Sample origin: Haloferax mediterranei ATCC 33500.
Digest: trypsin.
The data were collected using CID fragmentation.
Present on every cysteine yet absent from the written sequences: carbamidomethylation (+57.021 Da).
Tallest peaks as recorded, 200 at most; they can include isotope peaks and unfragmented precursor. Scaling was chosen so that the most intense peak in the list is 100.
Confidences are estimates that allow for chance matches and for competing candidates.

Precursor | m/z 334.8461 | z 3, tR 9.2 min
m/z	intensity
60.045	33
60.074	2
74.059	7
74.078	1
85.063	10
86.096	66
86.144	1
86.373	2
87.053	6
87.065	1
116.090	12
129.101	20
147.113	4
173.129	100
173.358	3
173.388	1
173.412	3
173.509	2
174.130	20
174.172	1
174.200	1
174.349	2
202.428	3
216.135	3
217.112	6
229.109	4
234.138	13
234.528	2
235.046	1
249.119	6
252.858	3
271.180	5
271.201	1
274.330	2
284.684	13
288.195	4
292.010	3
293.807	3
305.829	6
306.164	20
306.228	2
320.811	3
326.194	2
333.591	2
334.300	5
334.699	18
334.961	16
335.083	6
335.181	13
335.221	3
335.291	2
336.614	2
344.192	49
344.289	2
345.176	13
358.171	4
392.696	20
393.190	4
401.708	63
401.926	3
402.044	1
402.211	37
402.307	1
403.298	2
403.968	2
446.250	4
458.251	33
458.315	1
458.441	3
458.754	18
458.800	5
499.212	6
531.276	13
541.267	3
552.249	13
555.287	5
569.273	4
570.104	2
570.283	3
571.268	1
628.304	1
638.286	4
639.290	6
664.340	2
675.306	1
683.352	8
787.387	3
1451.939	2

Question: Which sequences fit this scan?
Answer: SLDRPAESK
Confidence: probable

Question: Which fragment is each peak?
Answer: a_2 (173.129), immonium L/I (86.096), y_7²⁺ (401.708), y_6²⁺ (344.192), y_7²⁺ iso1 (402.211), a_1 (60.045), y_8²⁺ (458.251), y_7-H2O²⁺ (392.696), y_1-H2O (129.101), y_8²⁺ iso1 (458.754), y_5 (531.276), y_3-H2O (345.176), y_1²⁺ (74.059), y_1 (147.113), y_7-NH3²⁺ (393.190), y_2-H2O (216.135)

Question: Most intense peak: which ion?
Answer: The m/z 173.129 peak is a_2, meaning the first 2 residues (SL), charge 1+, minus CO.

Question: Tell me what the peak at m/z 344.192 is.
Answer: The identity of the m/z 344.192 peak is y_6²⁺: the last 6 residues (RPAESK), charge 2+.

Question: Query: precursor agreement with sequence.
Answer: m/z calculated: 334.8453. Resulting error: +2.3 ppm.